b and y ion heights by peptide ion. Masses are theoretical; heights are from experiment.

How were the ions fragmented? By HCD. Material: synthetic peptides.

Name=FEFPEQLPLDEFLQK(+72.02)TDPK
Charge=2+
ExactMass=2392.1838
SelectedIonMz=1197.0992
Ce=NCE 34
   ProductMz        I [%]   Annotation
     244.166          100          y2+
    1502.774           79         y12+
     277.118           78          b2+
     660.356           30          y5+
     788.415           18          y6+
     147.113           16          y1+
     460.240           13          y4+
    1177.610           13          y9+
    1292.637           13         y10+
     901.499           12          y7+
     424.187           12          b3+
    1048.567           12          y8+
    1615.858            8         y13+
     891.425            7          b7+
    1405.721            6         y11+
     650.282            4          b5+
//

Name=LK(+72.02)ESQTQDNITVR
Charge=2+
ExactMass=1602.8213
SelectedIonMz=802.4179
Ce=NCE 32
   ProductMz        I [%]   Annotation
     314.207          100          b2+
    1290.628           95         y11+
    1161.586           79         y10+
     946.495           60          y8+
     443.250           41          b3+
     375.235           35          y3+
     845.448           35          y7+
     175.119           29          y1+
     602.362           25          y5+
     717.389           20          y6+
    1074.554           19          y9+
     274.187            9          y2+
     530.282            7          b4+
     488.319            6          y4+
     745.876            6        y12++
     658.341            3          b5+
     759.388            2          b6+
     715.362            2        b12++
    1490.745            1         y12+
     615.304            1        b10++
     581.297            1        y10++
    1229.601            1         b10+
     887.447            1          b7+
    1002.474            1          b8+
     359.198            1         y6++
//

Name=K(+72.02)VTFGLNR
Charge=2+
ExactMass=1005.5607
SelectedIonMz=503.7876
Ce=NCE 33
   ProductMz        I [%]   Annotation
     707.383          100          y6+
     175.119           61          y1+
     606.336           25          y5+
     459.267           24          y4+
     300.192           21          b2+
     401.239           17          b3+
     402.246           16          y3+
     806.452           14          y7+
     289.162           10          y2+
//

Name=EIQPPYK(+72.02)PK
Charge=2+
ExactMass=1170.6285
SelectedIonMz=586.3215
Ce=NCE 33
   ProductMz        I [%]   Annotation
     801.451          100          y6+
     704.398           30          y5+
     401.229           20         y6++
     352.703           11         y5++
     244.166           10          y2+
     147.113            8          y1+
     444.282            8          y3+
     243.134            6          b2+
     607.345            4          y4+
     371.193            4          b3+
     929.509            3          y7+
//

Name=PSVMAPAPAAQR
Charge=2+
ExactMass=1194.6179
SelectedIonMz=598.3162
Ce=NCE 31
   ProductMz        I [%]   Annotation
     710.394          100          y7+
     781.432           35          y8+
     284.160           31          b3+
     185.092           23          b2+
     912.472           21          y9+
     175.119           11          y1+
     415.201            8          b4+
    1098.572            7         y11+
     542.305            7          y5+
     486.238            6          b5+
    1011.540            5         y10+
     613.342            4          y6+
     355.701            3         y7++
     391.219            2         y8++
     374.215            1          y3+
     303.178            1          y2+
     445.252            1          y4+
     583.291            1          b6+
     654.328            1          b7+
     822.418            1          b9+
//

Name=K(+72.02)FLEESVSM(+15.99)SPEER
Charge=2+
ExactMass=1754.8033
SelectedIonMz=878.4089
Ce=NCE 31
   ProductMz        I [%]   Annotation
     348.192          100          b2+
     461.276           77          b3+
     851.356           48          y7+
     530.257           45          y4+
     617.289           42          y5+
    1037.457           41          y9+
    1408.626           38         y12+
    1166.499           37         y10+
    1295.542           36         y11+
     175.119           36          y1+
     304.162           24          y2+
     950.425           22          y8+
     764.324           18          y6+
     590.318           17          b4+
    1555.694            8         y13+
     519.232            8         y9++
     806.393            5          b6+
     433.204            4          y3+
     778.351            3        y13++
     426.182            2         y7++
     719.361            2          b5+
     475.716            1         y8++
     583.753            1        y10++
     613.784            1        b10++
     704.817            1        y12++
    1323.614            1         b11+
    1139.529            1          b9+
     905.461            1          b7+
     648.275            1        y11++
    1226.561            1         b10+
     726.832            1        b12++
     992.494            1          b8+
//

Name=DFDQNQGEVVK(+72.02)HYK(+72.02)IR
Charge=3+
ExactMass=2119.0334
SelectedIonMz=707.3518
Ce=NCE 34
   ProductMz        I [%]   Annotation
     788.441          100          y5+
     988.557           72          y6+
    1087.626           61          y7+
     263.103           54          b2+
     686.883           51        y10++
     651.382           48          y4+
     807.934           41        y12++
     175.119           41          y1+
     929.476           36        y14++
    1372.758           34         y10+
    1186.694           31          y8+
     494.782           29         y6++
     488.319           24          y3+
     378.130           23          b3+
     593.851           21         y8++
     544.317           20         y7++
     394.724           16         y5++
     871.963           15        y13++
    1315.737           14          y9+
     750.912           12        y11++
     658.372           11         y9++
     288.203           10          y2+
//

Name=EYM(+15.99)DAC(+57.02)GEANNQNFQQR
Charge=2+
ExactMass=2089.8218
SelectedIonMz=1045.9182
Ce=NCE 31
   ProductMz        I [%]   Annotation
    1048.492          100          y8+
    1119.529           73          y9+
     175.119           58          y1+
     431.236           51          y3+
     934.449           40          y7+
     692.347           36          y5+
     626.213           32          b5+
     303.178           28          y2+
     293.113           20          b2+
    1248.572           20         y10+
     440.149           18          b3+
     843.265           18          b7+
     820.406            9          y6+
     555.176            9          b4+
//

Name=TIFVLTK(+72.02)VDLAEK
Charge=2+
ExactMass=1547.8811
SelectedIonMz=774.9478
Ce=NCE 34
   ProductMz        I [%]   Annotation
     215.139          100          b2+
    1088.620           87          y9+
     975.536           84          y8+
     362.207           67          b3+
     674.372           43          y6+
    1089.619           43          b9+
    1334.757           42         y11+
     575.304           37          y5+
     675.408           35          b6+
     147.113           30          y1+
     874.488           29          y7+
    1187.688           27         y10+
     461.276           25          b4+
     460.277           19          y4+
     276.155           15          y2+
     347.193           14          y3+
     724.424           10        y12++
//

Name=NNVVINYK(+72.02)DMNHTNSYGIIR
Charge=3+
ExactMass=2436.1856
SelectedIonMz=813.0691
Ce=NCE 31
   ProductMz        I [%]   Annotation
     229.093          100          b2+
     328.162           71          b3+
    1005.989           43        y16++
    1055.523           39        y17++
     892.425           28        y14++
     949.447           26        y15++
     175.119           24          y1+
     427.230           20          b4+
    1060.553           17          y9+
     923.495           16          y8+
     458.309           12          y4+
     822.447           11          y7+
    1174.596           11         y10+
     810.894           11        y13++
    1420.664            8         y12+
     708.404            7          y6+
    1305.637            7         y11+
    1105.057            7        y18++
     288.203            7          y2+
    1620.780            6         y13+
     621.372            6          y5+
     710.836            4        y12++
     653.322            3        y11++
     808.380            2        b13++
     817.420            2          b7+
     530.780            2         y9++
    1132.563            1          b9+
     540.314            1          b5+
     566.785            1         b9++
     632.306            1        b10++
     587.802            1        y10++
     401.287            1          y3+
    1897.886            1         y15+
//

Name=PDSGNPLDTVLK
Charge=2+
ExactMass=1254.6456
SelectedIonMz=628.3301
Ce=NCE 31
   ProductMz        I [%]   Annotation
     213.087          100          b2+
     785.477          100          y7+
     147.113           72          y1+
    1158.600           63         y11+
    1043.573           53         y10+
     300.119           49          b3+
     260.197           41          y2+
     471.183           29          b5+
     956.541           25          y9+
     357.140           25          b4+
     575.340           23          y5+
     460.313           21          y4+
     899.520           19          y8+
     568.236           17          b6+
     359.265           12          y3+
     796.347           10          b8+
    1109.547           10         b11+
     393.242            9         y7++
     996.463            7         b10+
     688.424            6          y6+
     681.320            6          b7+
     897.395            4          b9+
//

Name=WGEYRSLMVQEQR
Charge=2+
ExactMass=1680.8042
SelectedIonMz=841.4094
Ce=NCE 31
   ProductMz        I [%]   Annotation
     990.504          100          y8+
     892.431           44          b7+
     244.108           43          b2+
     432.220           31          y3+
     373.151           30          b3+
     175.119           13          y1+
     390.177            9         b6++
     779.347            9          b6+
     303.178            6          y2+
     790.388            5          y6+
    1438.711            4         y11+
     452.239            4         y7++
     754.354            2        b12++
     560.279            2          y4+
     719.859            1        y11++
    1146.605            1          y9+
//